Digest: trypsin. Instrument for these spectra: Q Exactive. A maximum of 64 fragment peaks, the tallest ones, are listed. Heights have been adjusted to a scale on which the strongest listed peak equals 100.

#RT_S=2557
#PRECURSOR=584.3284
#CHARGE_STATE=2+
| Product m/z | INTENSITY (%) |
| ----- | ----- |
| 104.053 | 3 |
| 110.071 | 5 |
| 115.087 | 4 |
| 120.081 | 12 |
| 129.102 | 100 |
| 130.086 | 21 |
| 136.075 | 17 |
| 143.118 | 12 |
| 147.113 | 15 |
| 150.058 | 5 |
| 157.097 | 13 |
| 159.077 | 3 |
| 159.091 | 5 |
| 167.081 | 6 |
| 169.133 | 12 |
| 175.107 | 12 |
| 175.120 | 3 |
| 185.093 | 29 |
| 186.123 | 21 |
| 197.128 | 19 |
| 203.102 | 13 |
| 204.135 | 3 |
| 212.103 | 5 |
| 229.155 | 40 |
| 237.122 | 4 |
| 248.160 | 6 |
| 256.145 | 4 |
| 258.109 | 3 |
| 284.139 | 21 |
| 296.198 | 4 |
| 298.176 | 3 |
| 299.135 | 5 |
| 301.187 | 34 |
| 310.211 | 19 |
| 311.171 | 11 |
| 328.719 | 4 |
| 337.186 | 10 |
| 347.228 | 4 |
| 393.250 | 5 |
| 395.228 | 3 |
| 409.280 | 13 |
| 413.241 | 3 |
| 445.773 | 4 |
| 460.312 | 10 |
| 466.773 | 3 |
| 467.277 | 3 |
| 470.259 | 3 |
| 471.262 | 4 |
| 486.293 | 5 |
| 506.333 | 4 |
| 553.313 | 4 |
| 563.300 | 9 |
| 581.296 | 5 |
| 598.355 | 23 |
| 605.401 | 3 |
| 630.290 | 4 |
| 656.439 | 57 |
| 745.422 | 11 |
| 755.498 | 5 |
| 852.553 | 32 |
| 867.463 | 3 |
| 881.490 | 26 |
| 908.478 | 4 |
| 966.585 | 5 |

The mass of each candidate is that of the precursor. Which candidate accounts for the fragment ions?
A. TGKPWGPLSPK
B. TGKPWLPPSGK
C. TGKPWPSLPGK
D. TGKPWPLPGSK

Pick C, TGKPWPSLPGK. Per candidate, the matched b and y ions number 4 for A, 5 for B, 7 for C and 4 for D.

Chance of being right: 99%
Assignments:
- y1, 147.113
- y2, 204.135
- y3, 301.187
- y6, 598.355
- y8, 881.490
- b2, 159.077
- b8, 867.463
- y1-H2O, 129.102
- y1-NH3, 130.086
- y2-H2O, 186.123
- imm W, 159.091